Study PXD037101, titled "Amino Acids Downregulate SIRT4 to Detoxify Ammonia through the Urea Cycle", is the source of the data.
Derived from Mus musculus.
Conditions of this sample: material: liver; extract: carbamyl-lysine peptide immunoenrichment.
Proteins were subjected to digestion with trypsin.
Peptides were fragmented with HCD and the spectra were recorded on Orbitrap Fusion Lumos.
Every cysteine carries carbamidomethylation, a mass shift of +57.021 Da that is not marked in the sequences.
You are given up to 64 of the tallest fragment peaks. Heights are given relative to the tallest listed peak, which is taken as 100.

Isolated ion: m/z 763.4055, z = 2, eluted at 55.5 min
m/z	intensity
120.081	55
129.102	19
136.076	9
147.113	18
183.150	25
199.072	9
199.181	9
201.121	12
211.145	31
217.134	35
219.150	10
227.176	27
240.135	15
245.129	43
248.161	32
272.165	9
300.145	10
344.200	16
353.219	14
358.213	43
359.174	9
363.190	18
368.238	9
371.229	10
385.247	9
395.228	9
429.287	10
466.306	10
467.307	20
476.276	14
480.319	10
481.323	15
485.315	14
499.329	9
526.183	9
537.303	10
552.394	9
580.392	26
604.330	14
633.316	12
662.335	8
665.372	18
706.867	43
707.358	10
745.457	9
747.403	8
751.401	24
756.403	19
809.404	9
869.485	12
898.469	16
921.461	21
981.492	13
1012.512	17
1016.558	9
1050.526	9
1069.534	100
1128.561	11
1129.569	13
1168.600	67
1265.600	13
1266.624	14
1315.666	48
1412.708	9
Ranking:
1. LPFVGNFFQIDTK	0.99
Mass error: -0.8 ppm; Explained intensity: 57%; Bond coverage: 12 of 12; Source protein: Cytochrome P450 2J5 (Cyp2j5, O54749); Position in protein: 50-62; Protein's organism: Mus musculus; Measured neutral mass: 1524.796 Da
Explained peaks: y1 (147.113), y2 (248.161), y3 (363.190), y4 (476.276), y5 (604.330), y6 (751.401), y7 (898.469), y8 (1012.512), y9 (1069.534), y10 (1168.600), y11 (1315.666), y12++ (706.867), b2 (211.145), b3 (358.213), y1-H2O (129.102), a2 (183.150), int PF-CO (217.134), int PF (245.129), int PFV (344.200), int PFVGNF (662.335), F immonium (120.081)
Looks chimeric with: ESDDPMAYIHFTAEGEVTFK (3+, m/z 763.01): y3 (395.228), y7 (809.404), y9 (981.492), y10 (1128.561)